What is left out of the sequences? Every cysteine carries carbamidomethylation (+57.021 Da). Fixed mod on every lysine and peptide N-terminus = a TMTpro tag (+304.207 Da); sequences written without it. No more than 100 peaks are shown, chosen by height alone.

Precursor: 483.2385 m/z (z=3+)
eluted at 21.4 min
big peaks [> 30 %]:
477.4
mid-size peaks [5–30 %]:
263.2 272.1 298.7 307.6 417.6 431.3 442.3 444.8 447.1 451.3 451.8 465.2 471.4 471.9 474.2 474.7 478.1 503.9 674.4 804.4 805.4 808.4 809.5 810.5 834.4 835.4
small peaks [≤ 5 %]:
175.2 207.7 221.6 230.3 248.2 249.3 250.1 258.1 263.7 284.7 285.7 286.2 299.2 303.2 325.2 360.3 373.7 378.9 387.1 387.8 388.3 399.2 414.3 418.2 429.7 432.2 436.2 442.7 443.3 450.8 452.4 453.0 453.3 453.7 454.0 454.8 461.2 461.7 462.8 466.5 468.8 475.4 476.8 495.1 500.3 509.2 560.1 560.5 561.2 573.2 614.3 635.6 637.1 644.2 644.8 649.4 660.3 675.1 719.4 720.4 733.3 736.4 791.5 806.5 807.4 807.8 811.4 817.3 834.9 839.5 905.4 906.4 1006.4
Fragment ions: y1 +R (175.2), y3 +QQ (431.3), y5 +NE (674.4), y6 +C (834.4), y7 +A (905.4), y7++ (453.3), y8++ +T (503.9), b1 +H (442.3), b3 +TA (614.3), b4++ +C (387.8), b7++ +NEQ (573.2), y2-NH3 (286.2), b2-H2O++ (263.2), precursor-H2O+++ (477.4), y3 isotope (432.2)
Likeliest peptide: HTACNEQQR (0.99)
PTMs: only the fixed ones | Theoretical neutral mass: 1446.6959 Da | Error: -1.5 ppm | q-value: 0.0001 | Protein: E3 ubiquitin-protein ligase UBR4 (UBR4, Q5T4S7) | Position in protein: 2219-2227 | Organism: Homo sapiens | Measured neutral mass: 1446.694 Da

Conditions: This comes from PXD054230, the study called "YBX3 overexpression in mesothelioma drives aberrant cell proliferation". Sample: Homo sapiens. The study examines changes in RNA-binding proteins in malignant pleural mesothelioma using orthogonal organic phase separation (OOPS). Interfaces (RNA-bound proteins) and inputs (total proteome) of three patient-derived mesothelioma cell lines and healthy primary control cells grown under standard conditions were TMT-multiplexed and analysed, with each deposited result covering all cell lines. Sample details: material: cultured cells; mixed conditions: mesothelioma patient-derived cell lines 7T, 8T, 13T and healthy primary control cells. The sample was digested using trypsin. MS2 spectra: CID, acquired on Orbitrap Fusion Lumos. Fragment tolerance: 0.5 m/z.